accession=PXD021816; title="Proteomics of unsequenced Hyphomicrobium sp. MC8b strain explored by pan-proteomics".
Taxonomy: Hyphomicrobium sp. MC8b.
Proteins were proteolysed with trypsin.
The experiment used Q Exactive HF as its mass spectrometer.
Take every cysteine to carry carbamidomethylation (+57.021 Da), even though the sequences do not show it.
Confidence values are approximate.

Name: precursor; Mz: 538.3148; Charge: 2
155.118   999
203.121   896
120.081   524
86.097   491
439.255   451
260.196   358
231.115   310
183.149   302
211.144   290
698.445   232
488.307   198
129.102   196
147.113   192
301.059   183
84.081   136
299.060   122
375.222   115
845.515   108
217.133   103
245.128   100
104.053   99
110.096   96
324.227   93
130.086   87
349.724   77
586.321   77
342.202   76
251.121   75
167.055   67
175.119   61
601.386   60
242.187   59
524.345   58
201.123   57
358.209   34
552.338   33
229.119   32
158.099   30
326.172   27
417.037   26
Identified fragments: 147.113 (y1 +K) | 260.196 (y2 +L) | 375.222 (y3 +D) | 488.307 (y4 +L) | 601.386 (y5 +I) | 698.445 (y6 +P) | 349.724 (y6 2+) | 845.515 (y7 +F) | 231.115 (b2 +VM) | 129.102 (y1-H2O) | 130.086 (y1-NH3) | 242.187 (y2-H2O) | 203.121 (a2) | 183.149 (PI-CO internal) | 201.123 (LD-CO internal) | 211.144 (PI internal) | 217.133 (FP-CO internal) | 229.119 (LD internal) | 245.128 (FP internal) | 324.227 (PIL internal) | 342.202 (ILD internal) | 358.209 (FPI internal) | 439.255 (PILD internal) | 552.338 (PILDL internal) | 84.081 (K-NH3 immonium) | 86.097 (L/I immonium) | 104.053 (M immonium) | 120.081 (F immonium)
Putative IDs:
1. VMFPILDLK, probability 0.99
PTMs: none | Chemical formula: C52H86N10O12S | Error: +0.3 ppm | Backbone bonds with an ion: 7 of 8 | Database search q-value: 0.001 | From protein: DNA primase (dnaG, N0B2V3) | Protein positions: 201-209 | Neutral mass: 1074.615 Da